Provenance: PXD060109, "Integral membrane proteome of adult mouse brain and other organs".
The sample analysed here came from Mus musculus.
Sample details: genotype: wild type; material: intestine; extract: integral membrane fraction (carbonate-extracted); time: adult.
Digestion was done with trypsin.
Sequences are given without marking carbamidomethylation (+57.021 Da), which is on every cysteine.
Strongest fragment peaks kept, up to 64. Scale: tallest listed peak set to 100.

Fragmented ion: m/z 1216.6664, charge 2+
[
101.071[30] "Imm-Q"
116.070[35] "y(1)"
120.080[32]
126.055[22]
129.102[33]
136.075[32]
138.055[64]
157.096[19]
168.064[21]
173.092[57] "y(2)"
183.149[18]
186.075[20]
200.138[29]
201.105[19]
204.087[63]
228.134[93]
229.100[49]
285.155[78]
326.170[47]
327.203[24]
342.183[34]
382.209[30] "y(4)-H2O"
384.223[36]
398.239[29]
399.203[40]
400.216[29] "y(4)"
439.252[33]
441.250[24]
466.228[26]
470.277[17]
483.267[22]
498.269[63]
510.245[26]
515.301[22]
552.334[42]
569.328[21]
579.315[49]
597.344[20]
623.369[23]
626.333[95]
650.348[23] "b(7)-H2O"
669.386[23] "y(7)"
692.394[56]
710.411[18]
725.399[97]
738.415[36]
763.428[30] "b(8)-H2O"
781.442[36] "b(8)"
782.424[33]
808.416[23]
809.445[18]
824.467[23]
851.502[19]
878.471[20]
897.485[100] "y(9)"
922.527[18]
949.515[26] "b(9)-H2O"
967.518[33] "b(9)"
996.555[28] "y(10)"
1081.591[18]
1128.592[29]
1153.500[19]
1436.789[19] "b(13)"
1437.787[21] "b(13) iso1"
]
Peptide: ASAPLDLLWIEQVVPMIGVQVGP
Confidence: strong
Precursor mass error: -0.1 ppm
Backbone bonds with an ion: 8 of 22
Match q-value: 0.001
From protein: Ectonucleoside triphosphate diphosphohydrolase 7 (Entpd7, Q3TCT4)
Protein positions: 584-606
Species: Mus musculus